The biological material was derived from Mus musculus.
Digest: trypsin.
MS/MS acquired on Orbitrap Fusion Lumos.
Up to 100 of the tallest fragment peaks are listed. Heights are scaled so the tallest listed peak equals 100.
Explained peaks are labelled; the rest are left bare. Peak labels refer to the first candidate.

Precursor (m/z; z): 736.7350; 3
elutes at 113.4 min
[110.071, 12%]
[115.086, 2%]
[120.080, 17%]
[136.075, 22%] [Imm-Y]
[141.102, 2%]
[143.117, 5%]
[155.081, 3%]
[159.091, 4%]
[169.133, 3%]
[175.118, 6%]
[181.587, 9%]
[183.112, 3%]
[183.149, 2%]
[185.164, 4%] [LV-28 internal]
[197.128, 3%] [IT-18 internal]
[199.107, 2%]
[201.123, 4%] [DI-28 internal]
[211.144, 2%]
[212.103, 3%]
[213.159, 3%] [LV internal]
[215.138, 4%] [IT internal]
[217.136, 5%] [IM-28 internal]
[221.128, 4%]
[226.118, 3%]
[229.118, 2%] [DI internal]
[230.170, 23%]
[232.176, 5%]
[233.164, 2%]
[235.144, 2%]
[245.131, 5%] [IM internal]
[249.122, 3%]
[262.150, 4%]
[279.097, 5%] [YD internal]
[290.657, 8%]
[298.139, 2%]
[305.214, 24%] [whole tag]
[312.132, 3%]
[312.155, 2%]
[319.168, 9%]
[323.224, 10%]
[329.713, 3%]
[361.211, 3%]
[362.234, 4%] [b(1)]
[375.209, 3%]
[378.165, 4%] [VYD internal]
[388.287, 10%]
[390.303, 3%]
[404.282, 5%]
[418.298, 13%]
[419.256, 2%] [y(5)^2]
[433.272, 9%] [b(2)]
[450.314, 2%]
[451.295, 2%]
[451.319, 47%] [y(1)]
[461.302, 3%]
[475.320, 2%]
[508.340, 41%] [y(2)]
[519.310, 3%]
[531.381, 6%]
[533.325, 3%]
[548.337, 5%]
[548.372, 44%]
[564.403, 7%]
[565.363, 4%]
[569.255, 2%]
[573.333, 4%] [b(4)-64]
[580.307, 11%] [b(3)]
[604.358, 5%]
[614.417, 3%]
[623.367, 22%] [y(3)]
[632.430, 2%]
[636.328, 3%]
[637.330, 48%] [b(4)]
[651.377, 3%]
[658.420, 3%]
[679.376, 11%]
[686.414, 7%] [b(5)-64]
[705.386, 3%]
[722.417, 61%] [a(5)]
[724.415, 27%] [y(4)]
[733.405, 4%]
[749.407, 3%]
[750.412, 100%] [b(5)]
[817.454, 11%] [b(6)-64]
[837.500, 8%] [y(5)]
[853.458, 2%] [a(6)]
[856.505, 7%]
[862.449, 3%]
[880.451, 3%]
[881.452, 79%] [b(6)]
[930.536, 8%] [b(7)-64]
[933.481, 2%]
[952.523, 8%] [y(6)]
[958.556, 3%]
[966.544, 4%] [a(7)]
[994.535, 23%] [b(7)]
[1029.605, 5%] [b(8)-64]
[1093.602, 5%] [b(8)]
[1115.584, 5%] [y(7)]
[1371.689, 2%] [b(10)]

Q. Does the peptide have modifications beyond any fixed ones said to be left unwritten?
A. Yes, modified as follows: a TMTpro tag on the N-terminus, oxidation on M3, deamidation on N13 and a TMTpro tag on K15.

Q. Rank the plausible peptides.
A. [TMTpro]-GAM[Oxidation]GIMLVYDITN[Deamidated]GK[TMTpro] - almost certain

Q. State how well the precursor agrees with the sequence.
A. Computed m/z 736.7348, giving +0.2 ppm error.

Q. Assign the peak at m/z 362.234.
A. m/z 362.234 is identified as b(1), representing the first residue (G), charge 1+.

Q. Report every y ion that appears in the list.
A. y1, y2, y3, y4, y5, y6 and y7.